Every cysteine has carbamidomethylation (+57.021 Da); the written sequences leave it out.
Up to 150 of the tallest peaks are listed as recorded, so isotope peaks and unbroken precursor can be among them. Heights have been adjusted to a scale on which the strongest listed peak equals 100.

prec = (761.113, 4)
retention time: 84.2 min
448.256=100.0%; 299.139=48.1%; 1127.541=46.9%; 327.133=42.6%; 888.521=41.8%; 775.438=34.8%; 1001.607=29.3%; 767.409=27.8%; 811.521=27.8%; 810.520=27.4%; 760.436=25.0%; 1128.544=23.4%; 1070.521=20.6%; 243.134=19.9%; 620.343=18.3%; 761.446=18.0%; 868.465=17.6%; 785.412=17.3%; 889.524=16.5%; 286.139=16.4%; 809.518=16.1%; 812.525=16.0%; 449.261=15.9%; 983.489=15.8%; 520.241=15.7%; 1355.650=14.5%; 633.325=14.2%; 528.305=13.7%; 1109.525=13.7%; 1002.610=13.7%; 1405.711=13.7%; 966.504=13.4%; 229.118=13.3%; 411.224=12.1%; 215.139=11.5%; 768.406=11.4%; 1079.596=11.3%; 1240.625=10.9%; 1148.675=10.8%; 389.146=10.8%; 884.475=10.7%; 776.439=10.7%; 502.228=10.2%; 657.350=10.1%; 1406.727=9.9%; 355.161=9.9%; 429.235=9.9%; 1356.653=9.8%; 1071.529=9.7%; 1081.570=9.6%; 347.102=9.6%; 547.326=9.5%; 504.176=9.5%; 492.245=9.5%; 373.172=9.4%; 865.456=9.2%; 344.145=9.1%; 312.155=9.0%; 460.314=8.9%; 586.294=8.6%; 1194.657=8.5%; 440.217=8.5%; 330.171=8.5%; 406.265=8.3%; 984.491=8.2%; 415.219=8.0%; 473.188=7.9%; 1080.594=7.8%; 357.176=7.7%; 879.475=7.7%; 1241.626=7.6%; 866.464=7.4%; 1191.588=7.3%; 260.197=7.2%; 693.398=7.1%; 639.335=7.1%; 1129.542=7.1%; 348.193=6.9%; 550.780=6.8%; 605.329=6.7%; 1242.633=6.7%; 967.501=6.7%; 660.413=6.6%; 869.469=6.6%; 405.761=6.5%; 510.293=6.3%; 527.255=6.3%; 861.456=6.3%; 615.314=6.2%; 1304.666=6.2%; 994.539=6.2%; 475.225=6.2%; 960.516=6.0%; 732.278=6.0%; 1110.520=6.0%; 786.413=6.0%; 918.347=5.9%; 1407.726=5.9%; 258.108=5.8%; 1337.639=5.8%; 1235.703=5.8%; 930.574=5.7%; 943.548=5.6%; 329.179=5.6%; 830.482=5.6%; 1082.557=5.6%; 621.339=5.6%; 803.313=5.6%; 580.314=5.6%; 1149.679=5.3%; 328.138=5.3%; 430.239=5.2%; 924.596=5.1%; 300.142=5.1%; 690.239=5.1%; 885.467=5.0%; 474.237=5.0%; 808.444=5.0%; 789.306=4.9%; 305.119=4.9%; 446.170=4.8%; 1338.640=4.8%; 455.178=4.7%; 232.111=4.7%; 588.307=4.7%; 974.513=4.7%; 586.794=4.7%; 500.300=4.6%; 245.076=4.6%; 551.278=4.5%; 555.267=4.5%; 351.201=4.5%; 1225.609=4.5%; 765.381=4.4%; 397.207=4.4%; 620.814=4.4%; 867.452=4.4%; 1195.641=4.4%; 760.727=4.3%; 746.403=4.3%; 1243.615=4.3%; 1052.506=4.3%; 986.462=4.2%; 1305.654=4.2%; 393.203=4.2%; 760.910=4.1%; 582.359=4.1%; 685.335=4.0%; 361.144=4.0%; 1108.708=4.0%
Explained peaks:
y2 260.20
y4 460.31
y5 620.34
y6 767.41
y7 868.47
y8 983.49
y8(2+) 492.25
y10 1127.54
y11 1240.63
y11(2+) 620.81
y12 1355.65
y17(2+) 986.46
b2 243.13
b3 330.17
b4 429.24
b5 528.31
b6 657.35
b7 785.41
b8 884.48
y9-H2O 1052.51
y9-NH3(2+) 527.26
y10-H2O 1109.53
y10-H2O(2+) 555.27
y12-H2O 1337.64
b3-H2O 312.16
b4-H2O 411.22
b5-H2O 510.29
b6-H2O 639.34
b8-NH3 867.45
a2 215.14
int(VGE) 286.14
int(VED) 344.15
int(GEC) 347.10
int(VEQ) 357.18
int(DLGS) 373.17
int(ESVV) 415.22
int(VGEC) 446.17
int(EDID) 473.19
int(CSLI) 474.24
int(CVED) 504.18
b4 iso1 430.24
y6 iso1 768.41
b7 iso1 786.41
y7 iso1 869.47
y8 iso1 984.49
y10-H2O iso1 1110.52
y10 iso1 1128.54
y10 iso2 1129.54
y11 iso1 1241.63
y11 iso2 1242.63
y12-H2O iso1 1338.64
y12 iso1 1356.65
Likeliest peptide: IESVVEQVGECVEDIDLGSDTFCSLIK, firm, 99%
PTMs: only the fixed ones
Chemical formula: C129H209N31O49S2
Calculated monoisotopic mass: 3040.4257 Da
Explained intensity: 35%
Cleavages seen: 17 of 26
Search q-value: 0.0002
Protein match: Uncharacterized protein (PSYICH_LOCUS2365, A0A9P0CK82)
Position in protein: 69-95
Taxon: Psylliodes chrysocephalus
Precursor neutral mass: 3040.423 Da

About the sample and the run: The biological material was derived from Psylliodes chrysocephalus. Conditions of this sample: material: whole body, adult females (pool of 4). The protein sample was treated with trypsin for digestion. Mass spectrometer: Q Exactive. Fragmentation method: HCD.